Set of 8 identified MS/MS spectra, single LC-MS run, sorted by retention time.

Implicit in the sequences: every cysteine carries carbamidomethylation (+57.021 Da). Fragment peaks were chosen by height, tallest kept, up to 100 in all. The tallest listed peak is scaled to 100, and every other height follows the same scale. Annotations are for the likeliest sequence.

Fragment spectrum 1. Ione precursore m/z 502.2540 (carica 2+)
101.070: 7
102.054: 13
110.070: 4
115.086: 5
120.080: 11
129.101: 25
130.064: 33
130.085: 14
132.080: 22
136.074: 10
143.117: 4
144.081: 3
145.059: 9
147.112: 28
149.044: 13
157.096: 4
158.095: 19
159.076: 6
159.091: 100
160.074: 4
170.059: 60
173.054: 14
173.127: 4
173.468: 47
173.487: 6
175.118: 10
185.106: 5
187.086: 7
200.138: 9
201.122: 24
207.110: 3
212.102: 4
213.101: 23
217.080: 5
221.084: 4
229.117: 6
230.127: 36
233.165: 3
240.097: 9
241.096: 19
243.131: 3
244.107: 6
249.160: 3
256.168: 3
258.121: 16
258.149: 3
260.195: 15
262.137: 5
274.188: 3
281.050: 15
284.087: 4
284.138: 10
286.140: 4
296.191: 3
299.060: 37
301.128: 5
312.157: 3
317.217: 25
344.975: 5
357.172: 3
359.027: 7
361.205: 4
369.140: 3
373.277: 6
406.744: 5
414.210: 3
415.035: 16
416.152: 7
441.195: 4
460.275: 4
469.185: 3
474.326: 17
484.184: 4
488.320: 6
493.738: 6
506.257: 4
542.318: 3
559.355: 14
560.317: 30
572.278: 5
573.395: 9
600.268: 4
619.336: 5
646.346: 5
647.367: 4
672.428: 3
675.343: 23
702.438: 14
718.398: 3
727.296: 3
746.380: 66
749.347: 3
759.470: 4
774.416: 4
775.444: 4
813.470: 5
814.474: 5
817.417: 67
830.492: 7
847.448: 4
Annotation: y(1) at 147.11, y(2) at 260.20, y(3) at 317.22, y(5) at 560.32, y(6) at 675.34, y(7) at 746.38, y(8) at 817.42, b(2) at 258.12, y(1)-H2O at 129.10, y(1)-NH3 at 130.09, a(2) at 230.13, prec-NH3++ at 493.74, int. GWG at 301.13, int. GWGL at 414.21, int. DGWG at 416.15, imm(W) at 159.09
Best hit: WAADGWGLK
Conf.: high, 99%
Precursor error: +1.1 ppm
Stretches of unproven order: G5-W6

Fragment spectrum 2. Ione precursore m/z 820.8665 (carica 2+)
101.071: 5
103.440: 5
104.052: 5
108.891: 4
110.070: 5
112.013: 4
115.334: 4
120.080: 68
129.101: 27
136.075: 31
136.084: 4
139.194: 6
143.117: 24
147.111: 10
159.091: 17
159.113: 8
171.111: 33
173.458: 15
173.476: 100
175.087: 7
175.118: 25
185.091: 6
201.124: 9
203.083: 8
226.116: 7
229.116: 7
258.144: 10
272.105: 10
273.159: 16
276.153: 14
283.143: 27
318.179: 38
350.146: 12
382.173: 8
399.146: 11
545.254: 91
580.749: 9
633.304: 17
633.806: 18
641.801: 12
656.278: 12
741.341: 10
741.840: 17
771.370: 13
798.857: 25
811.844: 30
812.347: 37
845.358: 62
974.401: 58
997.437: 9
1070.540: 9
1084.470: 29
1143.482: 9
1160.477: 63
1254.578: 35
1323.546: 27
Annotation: y(1) at 147.11, y(2) at 276.15, y(5) at 545.25, y(8) at 845.36, y(9) at 974.40, y(10) at 1160.48, y(10)++ at 580.75, y(11) at 1323.55, b(2) at 171.11, b(3) at 318.18, y(1)-H2O at 129.10, y(2)-H2O at 258.14, y(6)-H2O at 656.28, a(2) at 143.12, prec-NH3++ at 812.35, int. YW at 350.15, int. AFY at 382.17, int. EPGD at 399.15, imm(F) at 120.08, imm(Y) at 136.08, imm(W) at 159.09
Best hit: VAFYWEGNEPGDEK
Conf.: high, 99%
Precursor error: +1.8 ppm
Stretches of unproven order: V1-A2, G7-E9, P10-D12

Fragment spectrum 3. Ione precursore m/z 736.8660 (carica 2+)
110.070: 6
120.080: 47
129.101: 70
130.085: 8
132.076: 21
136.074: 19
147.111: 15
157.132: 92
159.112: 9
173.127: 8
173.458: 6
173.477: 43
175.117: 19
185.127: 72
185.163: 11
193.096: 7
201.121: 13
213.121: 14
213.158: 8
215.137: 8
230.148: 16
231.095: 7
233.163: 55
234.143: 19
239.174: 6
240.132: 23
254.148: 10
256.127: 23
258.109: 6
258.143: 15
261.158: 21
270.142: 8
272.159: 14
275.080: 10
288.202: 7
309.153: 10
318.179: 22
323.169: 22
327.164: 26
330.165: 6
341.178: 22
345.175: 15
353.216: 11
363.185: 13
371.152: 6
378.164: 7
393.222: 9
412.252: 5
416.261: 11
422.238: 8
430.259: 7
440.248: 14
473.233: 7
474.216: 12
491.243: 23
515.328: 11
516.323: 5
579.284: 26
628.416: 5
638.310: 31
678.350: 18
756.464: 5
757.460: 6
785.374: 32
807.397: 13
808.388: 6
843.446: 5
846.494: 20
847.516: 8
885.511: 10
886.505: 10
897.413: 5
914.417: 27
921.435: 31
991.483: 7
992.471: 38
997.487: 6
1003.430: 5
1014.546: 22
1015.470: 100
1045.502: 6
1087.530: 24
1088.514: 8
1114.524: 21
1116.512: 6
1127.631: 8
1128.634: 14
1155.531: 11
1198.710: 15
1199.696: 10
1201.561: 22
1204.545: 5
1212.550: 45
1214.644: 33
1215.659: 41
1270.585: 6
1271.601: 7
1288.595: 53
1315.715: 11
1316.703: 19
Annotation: y(1) at 147.11, y(2) at 234.14, y(3) at 363.19, y(4) at 491.24, y(5) at 638.31, y(6) at 785.37, y(7) at 914.42, y(8) at 1015.47, y(9) at 1114.52, y(10) at 1201.56, y(11) at 1288.60, b(2) at 185.13, b(3) at 272.16, y(1)-H2O at 129.10, y(1)-NH3 at 130.09, y(3)-H2O at 345.18, y(4)-H2O at 473.23, y(4)-NH3 at 474.22, y(11)-H2O at 1270.59, b(3)-H2O at 254.15, b(4)-H2O at 341.18, b(5)-H2O at 440.25, a(2) at 157.13, int. VTE at 330.17, int. TEF at 378.16, imm(F) at 120.08
Best hit: ALSSVTEFFQESK
Conf.: high, 99%
Precursor error: -1.4 ppm
Stretches of unproven order: A1-L2

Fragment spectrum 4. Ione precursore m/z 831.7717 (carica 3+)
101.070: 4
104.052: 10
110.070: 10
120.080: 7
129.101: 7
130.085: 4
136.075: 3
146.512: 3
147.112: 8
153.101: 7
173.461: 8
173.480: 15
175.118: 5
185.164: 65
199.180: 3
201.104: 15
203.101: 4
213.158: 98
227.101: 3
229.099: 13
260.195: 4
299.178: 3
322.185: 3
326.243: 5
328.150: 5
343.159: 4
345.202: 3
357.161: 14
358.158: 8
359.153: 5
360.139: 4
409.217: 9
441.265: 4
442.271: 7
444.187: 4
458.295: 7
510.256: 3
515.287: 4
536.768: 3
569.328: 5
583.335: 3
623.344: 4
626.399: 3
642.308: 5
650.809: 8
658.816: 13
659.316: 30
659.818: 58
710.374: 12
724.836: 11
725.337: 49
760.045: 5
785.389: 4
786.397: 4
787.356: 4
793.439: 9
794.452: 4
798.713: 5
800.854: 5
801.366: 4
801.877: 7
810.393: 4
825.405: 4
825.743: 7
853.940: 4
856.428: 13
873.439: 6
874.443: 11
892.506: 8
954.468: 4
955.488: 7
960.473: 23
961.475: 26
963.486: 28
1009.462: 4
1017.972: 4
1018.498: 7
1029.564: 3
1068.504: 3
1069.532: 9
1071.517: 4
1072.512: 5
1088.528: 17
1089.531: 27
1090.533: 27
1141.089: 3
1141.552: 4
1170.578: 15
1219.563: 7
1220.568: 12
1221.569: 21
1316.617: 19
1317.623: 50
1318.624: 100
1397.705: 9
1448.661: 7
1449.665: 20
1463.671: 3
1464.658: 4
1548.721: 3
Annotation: y(1) at 147.11, y(2) at 260.20, y(4) at 583.34, y(6) at 785.39, y(7) at 856.43, y(8) at 955.49, y(9) at 1069.53, y(10) at 1170.58, y(12) at 1397.71, y(20)++ at 1141.09, b(2) at 213.16, b(3) at 326.24, b(4) at 441.27, b(5) at 569.33, y(1)-H2O at 129.10, y(1)-NH3 at 130.09, y(17)-NH3++ at 954.47, y(18)-NH3++ at 1018.50, a(2) at 185.16, int. PET at 328.15, int. PETTVN at 642.31, imm(Q) at 101.07, imm(H) at 110.07
Best hit: VLLDQPETTVNITNVASDHWIK
Conf.: high, 99%
Precursor error: +0.9 ppm
Stretches of unproven order: V1-L2, P6-V10, N11-I12, S17-D18, H19-W20
Probably co-isolated: IVMPMQSYSTISFR/2 at m/z 830.42, with y(1) at 175.12, y(2) at 322.19, y(3) at 409.22, y(5) at 623.34, y(6) at 710.37, y(7) at 873.44, y(8) at 960.47, y(9) at 1088.53, y(10) at 1219.56, y(11) at 1316.62

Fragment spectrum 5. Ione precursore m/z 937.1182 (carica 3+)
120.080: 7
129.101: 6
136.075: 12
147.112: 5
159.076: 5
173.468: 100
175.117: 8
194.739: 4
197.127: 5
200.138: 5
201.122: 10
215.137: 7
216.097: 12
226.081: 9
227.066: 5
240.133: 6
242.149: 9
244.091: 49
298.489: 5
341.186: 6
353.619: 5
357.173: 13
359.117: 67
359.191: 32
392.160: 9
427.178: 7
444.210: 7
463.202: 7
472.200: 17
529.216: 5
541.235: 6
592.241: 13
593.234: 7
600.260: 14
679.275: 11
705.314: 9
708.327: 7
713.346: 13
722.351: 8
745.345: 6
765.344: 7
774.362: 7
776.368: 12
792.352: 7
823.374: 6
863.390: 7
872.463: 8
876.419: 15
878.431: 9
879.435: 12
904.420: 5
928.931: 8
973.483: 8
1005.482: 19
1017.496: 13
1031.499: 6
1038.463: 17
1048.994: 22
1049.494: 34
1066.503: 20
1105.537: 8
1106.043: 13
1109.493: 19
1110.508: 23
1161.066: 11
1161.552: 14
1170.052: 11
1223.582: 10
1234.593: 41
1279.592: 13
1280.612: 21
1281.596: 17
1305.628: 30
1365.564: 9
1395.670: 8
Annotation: y(1) at 147.11, y(3) at 359.19, y(9) at 1066.50, y(11) at 1234.59, y(12) at 1305.63, y(18)++ at 1005.48, y(19)++ at 1048.99, y(20)++ at 1105.54, b(2) at 244.09, b(3) at 359.12, b(4) at 472.20, b(5) at 600.26, b(6) at 713.35, y(1)-H2O at 129.10, y(9)-NH3 at 1049.49, y(18)-CH4SO++ at 973.48, y(21)-NH3++ at 1161.07, b(2)-H2O at 226.08, b(2)-NH3 at 227.07, a(2) at 216.10, int. LS at 201.12, int. APA at 240.13, int. IQ at 242.15, int. DIQ at 357.17, int. PFM[Oxidation] at 392.16, int. PFM[Oxidation]AE at 592.24, int. PGKDFY at 708.33, imm(F) at 120.08, imm(Y) at 136.08, y(20)++ iso1 at 1106.04
Best hit: NEDIQLSPFM[Oxidation]AEIAPAPGKDFYPDK
Conf.: fairly high, 90%
Precursor error: +0.4 ppm
Stretches of unproven order: N1-E2, P8-I13, P15-A16, P17-Y22, P23-D24

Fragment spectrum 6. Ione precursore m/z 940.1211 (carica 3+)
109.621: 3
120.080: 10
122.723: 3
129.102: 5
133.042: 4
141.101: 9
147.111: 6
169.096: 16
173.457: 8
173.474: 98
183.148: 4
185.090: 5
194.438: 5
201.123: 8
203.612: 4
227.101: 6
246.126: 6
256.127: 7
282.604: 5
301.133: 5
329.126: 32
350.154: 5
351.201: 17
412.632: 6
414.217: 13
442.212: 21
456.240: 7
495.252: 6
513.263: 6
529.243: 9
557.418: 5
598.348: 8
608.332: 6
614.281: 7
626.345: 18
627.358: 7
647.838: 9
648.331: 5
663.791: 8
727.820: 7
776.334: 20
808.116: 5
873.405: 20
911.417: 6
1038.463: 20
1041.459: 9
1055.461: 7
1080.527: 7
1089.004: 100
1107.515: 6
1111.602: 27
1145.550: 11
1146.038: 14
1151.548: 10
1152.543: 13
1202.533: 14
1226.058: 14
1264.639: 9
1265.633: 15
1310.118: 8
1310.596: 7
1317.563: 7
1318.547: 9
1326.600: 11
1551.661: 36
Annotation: y(9) at 1055.46, y(10) at 1202.53, y(11) at 1317.56, y(12)++ at 727.82, y(13) at 1551.66, y(13)++ at 776.33, y(20)++ at 1089.00, y(21)++ at 1145.55, y(24)+++ at 873.41, b(2) at 201.12, b(5) at 529.24, y(9)-NH3 at 1038.46, b(4)-H2O at 351.20, int. SPA at 256.13, int. PAC at 329.13, int. PACL at 442.21, int. PASGSI at 513.26, imm(F) at 120.08, imm(C(cam)) at 133.04
Best hit: ISPACLPASGSILPHDFGCYVTGWGR
Conf.: fairly high, 90%
Precursor error: +1.7 ppm
Stretches of unproven order: I1-S2, P3-C5, P7-L13, G18-R26

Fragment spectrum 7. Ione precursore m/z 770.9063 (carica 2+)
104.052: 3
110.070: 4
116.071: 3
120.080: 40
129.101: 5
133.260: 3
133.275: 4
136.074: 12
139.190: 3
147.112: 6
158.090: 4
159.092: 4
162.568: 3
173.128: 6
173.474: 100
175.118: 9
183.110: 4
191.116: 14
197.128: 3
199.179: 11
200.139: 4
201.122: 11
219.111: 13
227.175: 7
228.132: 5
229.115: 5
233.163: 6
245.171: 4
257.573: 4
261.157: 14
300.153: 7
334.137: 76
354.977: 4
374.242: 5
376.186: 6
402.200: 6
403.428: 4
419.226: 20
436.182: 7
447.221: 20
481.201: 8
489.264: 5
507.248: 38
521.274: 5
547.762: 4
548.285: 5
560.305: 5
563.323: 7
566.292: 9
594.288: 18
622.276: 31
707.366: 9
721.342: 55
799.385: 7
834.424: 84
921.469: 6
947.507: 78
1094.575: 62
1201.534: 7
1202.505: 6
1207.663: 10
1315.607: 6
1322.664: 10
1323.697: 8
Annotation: y(1) at 175.12, y(5) at 507.25, y(6) at 622.28, y(7) at 721.34, y(8) at 834.42, y(9) at 947.51, y(10) at 1094.58, y(11) at 1207.66, b(2) at 219.11, b(3) at 334.14, b(4) at 447.22, b(5) at 594.29, b(6) at 707.37, y(1)-NH3 at 158.09, a(2) at 191.12, a(4) at 419.23, a(5) at 566.29, int. IL-CO at 199.18, int. DL-CO at 201.12, int. IL at 227.18, int. DL at 229.12, int. LF-CO at 233.16, int. LF at 261.16, int. ADL at 300.15, int. LFI at 374.24, int. DLF at 376.19, int. DLFI at 489.26, imm(F) at 120.08
Best hit: FADLFILVDSSASR
Conf.: high, 99%
Precursor error: +3.1 ppm
Stretches of unproven order: F1-A2, S10-S13

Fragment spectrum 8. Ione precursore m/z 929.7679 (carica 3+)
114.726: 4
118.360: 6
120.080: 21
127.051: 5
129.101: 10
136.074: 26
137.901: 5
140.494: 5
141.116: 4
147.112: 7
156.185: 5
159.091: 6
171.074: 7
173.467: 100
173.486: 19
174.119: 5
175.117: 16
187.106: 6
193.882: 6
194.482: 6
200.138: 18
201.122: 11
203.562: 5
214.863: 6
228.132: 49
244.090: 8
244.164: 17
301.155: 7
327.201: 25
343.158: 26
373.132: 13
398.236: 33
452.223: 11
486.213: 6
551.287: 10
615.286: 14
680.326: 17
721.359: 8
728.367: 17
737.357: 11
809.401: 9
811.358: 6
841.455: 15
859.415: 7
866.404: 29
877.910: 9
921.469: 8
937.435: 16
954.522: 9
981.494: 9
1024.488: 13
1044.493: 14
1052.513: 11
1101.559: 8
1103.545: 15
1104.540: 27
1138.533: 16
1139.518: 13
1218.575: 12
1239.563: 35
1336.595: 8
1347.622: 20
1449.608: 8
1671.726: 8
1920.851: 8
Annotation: y(1) at 175.12, y(4) at 551.29, y(5) at 680.33, y(6) at 866.40, y(7) at 937.44, y(8) at 1024.49, y(9) at 1138.53, y(10) at 1239.56, b(2) at 228.13, b(3) at 343.16, a(2) at 200.14, int. EGG at 244.09, imm(F) at 120.08, imm(W) at 159.09
Best hit: NLDIFSGSGSEGGDLVTNSAWETFQR
Conf.: fairly high, 90%
Precursor error: +1.3 ppm
Stretches of unproven order: N1-L2, I4-V16, T23-Q25

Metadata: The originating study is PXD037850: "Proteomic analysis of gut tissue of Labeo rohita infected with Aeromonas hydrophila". Taxon: Labeo rohita. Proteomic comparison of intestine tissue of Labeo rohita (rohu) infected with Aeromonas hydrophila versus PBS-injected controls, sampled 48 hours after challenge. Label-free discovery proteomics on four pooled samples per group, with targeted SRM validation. Sample conditions: material: intestine tissue; treatment: vehicle (PBS injection); time: 48 hours post infection. Peptides were produced with trypsin as the protease. Measured on Orbitrap Fusion (HCD).